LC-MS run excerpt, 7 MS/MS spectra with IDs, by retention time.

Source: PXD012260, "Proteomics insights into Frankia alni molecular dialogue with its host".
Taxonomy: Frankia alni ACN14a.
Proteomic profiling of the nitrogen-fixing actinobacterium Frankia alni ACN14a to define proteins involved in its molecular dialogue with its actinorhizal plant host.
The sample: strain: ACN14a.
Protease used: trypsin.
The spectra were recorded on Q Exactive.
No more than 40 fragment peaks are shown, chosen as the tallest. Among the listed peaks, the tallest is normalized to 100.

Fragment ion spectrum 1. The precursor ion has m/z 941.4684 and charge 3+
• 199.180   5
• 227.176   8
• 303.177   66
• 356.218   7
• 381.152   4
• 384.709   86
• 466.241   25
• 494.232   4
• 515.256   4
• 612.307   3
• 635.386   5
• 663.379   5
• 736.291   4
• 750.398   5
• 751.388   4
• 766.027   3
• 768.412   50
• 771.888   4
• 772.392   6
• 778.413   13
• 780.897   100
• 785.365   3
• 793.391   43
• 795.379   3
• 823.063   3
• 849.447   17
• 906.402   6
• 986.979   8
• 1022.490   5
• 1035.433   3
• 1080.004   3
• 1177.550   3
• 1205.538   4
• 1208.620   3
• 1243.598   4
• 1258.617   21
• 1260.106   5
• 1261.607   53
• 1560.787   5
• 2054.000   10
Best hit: LLEIGHDAPEADPPGAVAGQDPRPDQR via the M+1 peak
Confidence: 0.90
Also possible: none close
Chemical formula: C120H189N37O42; Calculated mass: 2820.3791 Da; Bonds covered: 9 of 26; Source protein: Cyclohex-1-ene-1-carboxylate:CoA ligase (FRAAL3497, Q0RK20)
What each peak is:
780.897  y15²⁺
384.709  y6²⁺
303.177  y2
1261.607  b12
768.412  y6
466.241  DPRP internal
849.447  b8
778.413  b7
2054.000  b21
986.979  y19²⁺
227.176  b2
356.218  b3
772.392  y15-NH3²⁺
663.379  b6
635.386  a6
199.180  a2
750.398  y6-H2O
1022.490  y20²⁺
1260.106  b25²⁺
1560.787  y15
751.388  y6-NH3
515.256  y4
771.888  y15-H2O²⁺
381.152  GHDA internal
1243.598  b12-H2O
1080.004  y21²⁺

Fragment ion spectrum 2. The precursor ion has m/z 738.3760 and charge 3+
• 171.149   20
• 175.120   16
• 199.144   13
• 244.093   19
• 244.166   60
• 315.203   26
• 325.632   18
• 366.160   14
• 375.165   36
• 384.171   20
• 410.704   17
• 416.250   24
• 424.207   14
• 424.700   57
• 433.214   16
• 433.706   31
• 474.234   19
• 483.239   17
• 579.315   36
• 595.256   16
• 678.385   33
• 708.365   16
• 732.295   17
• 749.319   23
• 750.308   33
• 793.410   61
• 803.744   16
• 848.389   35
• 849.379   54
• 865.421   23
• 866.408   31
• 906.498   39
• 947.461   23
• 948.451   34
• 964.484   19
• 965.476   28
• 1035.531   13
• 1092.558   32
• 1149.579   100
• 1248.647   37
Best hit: QEGN(+0.98)HTVVVVGGEIDVYTAPK
Confidence: 0.90
Also possible: none close
Chemical formula: C97H153N25O34; Calculated mass: 2212.1012 Da; Precursor error: +2.3 ppm; Bonds covered: 13 of 20; Source protein: Anti-sigma factor antagonist (FRAAL6574, Q0RBI8)
What each peak is:
1149.579  y11
793.410  y7
244.166  y2
424.700  b8-H2O²⁺
849.379  b8-NH3
906.498  y8
1248.647  y12
579.315  y5
375.165  b7-H2O²⁺
848.389  b8-H2O
948.451  b9-NH3
678.385  y6
750.308  b7-NH3
1092.558  y10
433.706  b8²⁺
866.408  b8
965.476  b9
315.203  y3
416.250  y4
947.461  b9-H2O
749.319  b7-H2O
384.171  b7²⁺
171.149  VV-CO internal
474.234  b9-H2O²⁺
244.093  GGE internal
325.632  b6-H2O²⁺
483.239  b9²⁺
1035.531  y9
199.144  VV internal

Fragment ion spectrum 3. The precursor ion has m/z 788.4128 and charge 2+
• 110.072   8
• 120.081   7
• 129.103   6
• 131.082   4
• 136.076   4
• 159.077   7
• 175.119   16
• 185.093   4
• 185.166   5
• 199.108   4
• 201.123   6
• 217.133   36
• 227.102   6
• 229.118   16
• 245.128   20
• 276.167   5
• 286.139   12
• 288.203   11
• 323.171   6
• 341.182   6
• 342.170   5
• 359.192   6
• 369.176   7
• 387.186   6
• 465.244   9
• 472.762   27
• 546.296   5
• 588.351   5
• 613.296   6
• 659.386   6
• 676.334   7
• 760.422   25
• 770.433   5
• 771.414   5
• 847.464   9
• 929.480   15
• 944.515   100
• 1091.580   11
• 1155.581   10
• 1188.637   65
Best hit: LDGTPFPSTAQLATR via the M+1 peak
Confidence: 0.99
Also possible: none close
Chemical formula: C69H111N19O23; Calculated mass: 1573.8100 Da; Bonds covered: 10 of 14; Source protein: Guanylate cyclase (FRAAL2306, Q0RND4)
What each peak is:
944.515  y9
1188.637  y11
217.133  PF-CO internal
472.762  y9²⁺
245.128  PF internal
229.118  b2
175.119  y1
286.139  b3
1091.580  y10
847.464  y8
120.081  imm F
369.176  b4-H2O
159.077  GT internal
387.186  b4
659.386  y6
201.123  a2
359.192  a4
613.296  b6-H2O
546.296  y10²⁺
276.167  y2
588.351  y5
131.082  GT-CO internal
185.093  PS internal
199.108  TP internal

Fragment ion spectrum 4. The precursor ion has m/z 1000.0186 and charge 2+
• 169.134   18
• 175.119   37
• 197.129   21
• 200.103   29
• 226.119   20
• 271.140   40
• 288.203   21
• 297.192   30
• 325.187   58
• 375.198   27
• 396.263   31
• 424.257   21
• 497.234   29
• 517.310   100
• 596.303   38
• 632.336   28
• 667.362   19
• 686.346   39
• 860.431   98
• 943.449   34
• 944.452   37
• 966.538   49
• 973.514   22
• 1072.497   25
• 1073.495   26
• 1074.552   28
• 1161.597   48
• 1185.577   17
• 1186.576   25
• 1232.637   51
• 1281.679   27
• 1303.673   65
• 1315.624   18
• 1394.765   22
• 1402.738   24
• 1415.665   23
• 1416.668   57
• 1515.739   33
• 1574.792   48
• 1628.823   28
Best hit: AQAVLVTELEGAEPVDAER via the M+2 peak
Confidence: 0.99
Also possible: none close
Chemical formula: C85H141N23O32; Calculated mass: 1996.0113 Da; Bonds covered: 9 of 18; Source protein: Acyl-CoA synthase (FRAAL3555, Q0RJW2)
What each peak is:
1416.668  y13 M+1
271.140  b3
686.346  y6
944.452  y9 M+1
175.119  y1
943.449  y9
200.103  b2
375.198  y3
1073.495  y10 M+1
1186.576  y11 M+1
1072.497  y10
1415.665  y13
1185.577  y11

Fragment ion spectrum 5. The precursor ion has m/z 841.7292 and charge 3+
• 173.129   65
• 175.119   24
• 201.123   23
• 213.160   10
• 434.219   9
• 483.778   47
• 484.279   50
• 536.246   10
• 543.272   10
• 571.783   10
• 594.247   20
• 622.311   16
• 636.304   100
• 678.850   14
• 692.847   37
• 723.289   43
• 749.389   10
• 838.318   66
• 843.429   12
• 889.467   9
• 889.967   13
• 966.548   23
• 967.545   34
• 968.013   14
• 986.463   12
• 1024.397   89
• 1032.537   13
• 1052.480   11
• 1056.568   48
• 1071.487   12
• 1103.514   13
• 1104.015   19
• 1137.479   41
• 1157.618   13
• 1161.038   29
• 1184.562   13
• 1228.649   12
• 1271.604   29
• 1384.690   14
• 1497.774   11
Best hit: TVDSFHRELGEILWDEC(+57.02)GMAR via the M+2 peak
Confidence: 0.99
Also possible: none close
Chemical formula: C108H165N31O35S2; Calculated mass: 2520.1526 Da; Bonds covered: 13 of 20; Source protein: succinate dehydrogenase (sdhA, Q0RE27)
What each peak is:
636.304  b11²⁺
1024.397  y8
838.318  y7
173.129  a2
723.289  y6
1137.479  y9
692.847  b12²⁺
1271.604  b11
175.119  y1
201.123  b2
594.247  y5
1104.015  y18²⁺ M+1
1384.690  b12
1103.514  y18²⁺
986.463  y16²⁺
1497.774  b13
749.389  b13²⁺
543.272  b9²⁺
571.783  b10²⁺
434.219  y4

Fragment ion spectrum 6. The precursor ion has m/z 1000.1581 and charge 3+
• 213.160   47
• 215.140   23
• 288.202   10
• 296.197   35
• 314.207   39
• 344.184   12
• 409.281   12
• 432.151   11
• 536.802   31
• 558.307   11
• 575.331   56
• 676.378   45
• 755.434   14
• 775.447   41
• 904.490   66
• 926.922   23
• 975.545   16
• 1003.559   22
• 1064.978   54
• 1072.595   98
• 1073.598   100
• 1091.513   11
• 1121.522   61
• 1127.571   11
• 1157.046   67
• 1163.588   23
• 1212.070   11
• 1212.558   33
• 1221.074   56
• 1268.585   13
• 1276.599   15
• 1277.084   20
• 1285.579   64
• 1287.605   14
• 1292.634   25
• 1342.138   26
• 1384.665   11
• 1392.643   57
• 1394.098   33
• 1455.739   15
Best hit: VLTLEQALEFC(+57.02)REDEC(+57.02)VEVTPGFVR via the M+2 peak
Confidence: 0.99
Also possible: none close
Chemical formula: C130H206N34O43S2; Calculated mass: 2995.4419 Da; Bonds covered: 15 of 24; Source protein: Large ribosomal subunit assembly factor BipA (typA, Q0RCR8)
What each peak is:
1157.046  y19²⁺
904.490  y8
1285.579  y21²⁺
1121.522  y18²⁺
1392.643  y23²⁺
1221.074  y20²⁺
575.331  y5
1064.978  y17²⁺
213.160  b2
676.378  y6
775.447  y7
314.207  b3
296.197  b3-H2O
1212.558  y20-NH3²⁺
1342.138  y22²⁺
1292.634  y11
1163.588  y10
926.922  y15²⁺
215.140  LT internal
1003.559  y9
1277.084  y21-NH3²⁺
755.434  b7
409.281  b4-H2O
344.184  TLE internal
1212.070  y20-H2O²⁺
558.307  y5-NH3

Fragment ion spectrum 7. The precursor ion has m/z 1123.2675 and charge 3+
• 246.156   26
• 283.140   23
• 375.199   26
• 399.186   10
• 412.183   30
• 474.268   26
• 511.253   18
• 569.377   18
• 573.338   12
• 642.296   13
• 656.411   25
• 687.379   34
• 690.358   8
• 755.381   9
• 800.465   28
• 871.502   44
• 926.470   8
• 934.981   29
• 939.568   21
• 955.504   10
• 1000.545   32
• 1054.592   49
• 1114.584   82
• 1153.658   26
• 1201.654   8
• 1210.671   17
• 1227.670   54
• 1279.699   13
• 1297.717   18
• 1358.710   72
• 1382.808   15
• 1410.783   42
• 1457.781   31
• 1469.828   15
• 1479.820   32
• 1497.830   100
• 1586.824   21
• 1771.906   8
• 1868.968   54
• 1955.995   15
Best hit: LRVTVSPSVDVGSLSPGQEVMLNEALNVVEAR via the M+2 peak
Confidence: 0.99
Also possible: none close
Chemical formula: C144H245N41O49S; Calculated mass: 3364.7661 Da; Bonds covered: 23 of 31; Source protein: Proteasome-associated ATPase (arc, Q0RLU1)
What each peak is:
1497.830  b15
1114.584  y10
1358.710  y12
1227.670  y11
1868.968  y17
1054.592  b10
871.502  y8
687.379  y6
1000.545  y9
1479.820  b15-H2O
1457.781  y13
412.183  PGQE internal
934.981  y17²⁺
800.465  y7
375.199  y3
474.268  y4
246.156  y2
1153.658  b11
656.411  b6
283.140  PGQ internal
1586.824  y14
939.568  b9
511.253  PGQEV internal
569.377  b5
1297.717  b13
1210.671  b12
1955.995  y18
1469.828  a15
1279.699  b13-H2O
642.296  PGQEVM internal
573.338  y5
399.186  PSVD internal
926.470  y17-NH3²⁺
1771.906  y16